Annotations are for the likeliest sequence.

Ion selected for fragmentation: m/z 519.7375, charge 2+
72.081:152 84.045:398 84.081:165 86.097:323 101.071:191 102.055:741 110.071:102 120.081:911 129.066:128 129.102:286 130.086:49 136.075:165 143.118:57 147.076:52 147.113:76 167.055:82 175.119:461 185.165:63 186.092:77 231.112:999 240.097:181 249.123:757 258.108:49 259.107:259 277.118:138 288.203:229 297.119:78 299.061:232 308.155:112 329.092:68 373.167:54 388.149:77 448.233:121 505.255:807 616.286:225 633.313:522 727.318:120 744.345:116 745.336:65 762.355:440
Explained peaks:
Imm-E-18	84.045
Imm-L/I	86.097
Imm-Q	101.071
a1	102.055
Imm-F	120.081
y1	175.119
int. EQ-18	240.097
a2	249.123
int. EQ	258.108
b2-18	259.107
b2	277.118
y2	288.203
y6-17^2	373.167
b3-18	388.149
y3	448.233
y4	505.255
y5-17	616.286
y5	633.313
y6-18	744.345
y6-17	745.336
y6	762.355
Peptide candidates:
#1 EFEQGC(cam)LR [near certain]
PTMs: carbamidomethylation on C6; Chemical formula: C43H67N13O15S; Calculated monoisotopic mass: 1037.4600 Da; Precursor mass error: +0.4 ppm; Protein match: Prephenate dehydrogenase (Cthe_1796, A3DGD8); Residues: 332-339; Neutral mass: 1037.460 Da

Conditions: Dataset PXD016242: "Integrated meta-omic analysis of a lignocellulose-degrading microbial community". The sample: organism: SEM1b microbial consortium (Ruminiclostridium thermocellum, Coprothermobacter proteolyticus, Methanothermobacter thermautotrophicus and others); material: cells from culture; medium: spruce cellulose medium; time: 13 h. The enzyme used for digestion was trypsin. Acquisition details: instrument Q Exactive, fragmentation HCD.